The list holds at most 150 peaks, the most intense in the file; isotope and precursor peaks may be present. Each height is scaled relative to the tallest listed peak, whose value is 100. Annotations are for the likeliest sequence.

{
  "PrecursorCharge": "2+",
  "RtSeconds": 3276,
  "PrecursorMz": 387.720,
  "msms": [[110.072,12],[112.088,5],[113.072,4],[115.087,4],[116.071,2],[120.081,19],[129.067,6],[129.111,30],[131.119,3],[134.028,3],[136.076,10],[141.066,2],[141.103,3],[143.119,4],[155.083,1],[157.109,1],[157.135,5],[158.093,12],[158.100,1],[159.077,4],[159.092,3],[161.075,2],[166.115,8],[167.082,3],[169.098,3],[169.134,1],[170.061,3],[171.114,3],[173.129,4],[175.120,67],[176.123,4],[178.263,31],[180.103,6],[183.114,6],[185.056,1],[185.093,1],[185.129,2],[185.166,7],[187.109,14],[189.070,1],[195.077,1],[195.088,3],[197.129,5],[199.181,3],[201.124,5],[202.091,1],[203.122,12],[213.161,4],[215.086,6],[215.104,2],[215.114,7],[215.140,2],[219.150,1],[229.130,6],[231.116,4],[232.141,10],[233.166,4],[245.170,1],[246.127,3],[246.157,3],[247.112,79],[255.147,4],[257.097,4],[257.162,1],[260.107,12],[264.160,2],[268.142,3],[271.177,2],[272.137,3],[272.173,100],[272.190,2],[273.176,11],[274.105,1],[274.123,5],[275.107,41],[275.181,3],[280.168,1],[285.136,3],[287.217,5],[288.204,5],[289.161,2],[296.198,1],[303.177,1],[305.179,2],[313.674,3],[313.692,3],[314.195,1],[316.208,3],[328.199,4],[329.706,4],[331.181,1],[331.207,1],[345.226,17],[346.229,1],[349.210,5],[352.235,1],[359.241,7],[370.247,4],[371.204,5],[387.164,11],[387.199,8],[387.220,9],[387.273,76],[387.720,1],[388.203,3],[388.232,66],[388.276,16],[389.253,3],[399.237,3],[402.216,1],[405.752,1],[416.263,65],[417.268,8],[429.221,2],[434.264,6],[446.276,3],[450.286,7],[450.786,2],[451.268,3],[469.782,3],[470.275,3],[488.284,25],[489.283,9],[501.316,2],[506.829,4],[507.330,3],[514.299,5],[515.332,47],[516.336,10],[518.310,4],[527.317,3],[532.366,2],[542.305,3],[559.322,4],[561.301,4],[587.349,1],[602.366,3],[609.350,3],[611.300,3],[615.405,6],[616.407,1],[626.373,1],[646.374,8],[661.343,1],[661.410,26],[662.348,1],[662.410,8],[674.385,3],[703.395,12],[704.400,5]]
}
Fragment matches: 175.120: y1 | 416.263: y4 | 515.332: y5 | 345.226: y3 | 703.395: y7 | 158.093: y1-NH3 | 260.107: b3 | 232.141: y2 | 516.336: y5+i | 646.374: y6 | 417.268: y4+i | 215.114: y2-NH3 | 129.067: b2 | 704.400: y7+i | 112.088: R-NH3 immonium | 176.123: y1+i | 328.199: y3-NH3 | 399.237: y4-NH3 | 346.229: y3+i | 387.720: p²⁺ | 157.109: y1-H2O
Leading candidate: AGMVAIGR (secure, 99%)
Modifications: none; Chemical formula: C32H59N11O9S; Matched intensity: 25%; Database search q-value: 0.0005; Protein: Indoleacetamide hydrolase (RHE_PE00322, Q2K0W3); Residues: 116-123; Species: Rhizobium etli; Precursor neutral mass: 773.425 Da

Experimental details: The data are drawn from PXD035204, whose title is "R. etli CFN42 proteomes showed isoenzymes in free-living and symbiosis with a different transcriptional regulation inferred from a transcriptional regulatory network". The analysed material came from Rhizobium etli CFN 42. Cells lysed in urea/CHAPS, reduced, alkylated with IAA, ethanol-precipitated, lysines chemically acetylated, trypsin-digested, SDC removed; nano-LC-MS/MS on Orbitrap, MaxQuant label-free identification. Sample details: strain: CFN42; material: bacteroids from root nodules; setting: symbiosis with Phaseolus vulgaris; time: 18 days post-inoculation. Protease for the digest: trypsin. The mass spectrometer used was LTQ, with HCD as the fragmentation method.